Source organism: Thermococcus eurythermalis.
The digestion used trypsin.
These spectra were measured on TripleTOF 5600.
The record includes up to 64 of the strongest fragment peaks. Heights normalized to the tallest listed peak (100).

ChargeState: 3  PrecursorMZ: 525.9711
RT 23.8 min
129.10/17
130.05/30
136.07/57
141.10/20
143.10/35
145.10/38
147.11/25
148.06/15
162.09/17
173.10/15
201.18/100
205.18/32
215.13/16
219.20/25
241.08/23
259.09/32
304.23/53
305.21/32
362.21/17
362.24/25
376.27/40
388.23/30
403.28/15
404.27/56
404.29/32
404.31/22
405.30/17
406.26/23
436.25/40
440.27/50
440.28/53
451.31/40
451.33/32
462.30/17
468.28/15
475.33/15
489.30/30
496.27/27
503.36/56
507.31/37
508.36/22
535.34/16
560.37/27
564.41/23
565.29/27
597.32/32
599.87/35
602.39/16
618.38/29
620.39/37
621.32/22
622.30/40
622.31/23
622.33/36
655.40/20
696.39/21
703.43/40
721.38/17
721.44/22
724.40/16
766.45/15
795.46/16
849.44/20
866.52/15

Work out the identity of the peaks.
y1	451.31
b4-H2O	703.43
b2	507.31
b3	620.39
whole tag	305.21
b2-H2O	489.30
b1	406.26
y2	508.36
b4	721.44
y3	655.40
b3-H2O	602.39
y4-H2O	766.45

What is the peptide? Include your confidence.
(itraq8)-TTLTAEFGK(itraq8), fairly high

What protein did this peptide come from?
GTPase (TEU_08695, A0A097QV98), residues 14 to 22.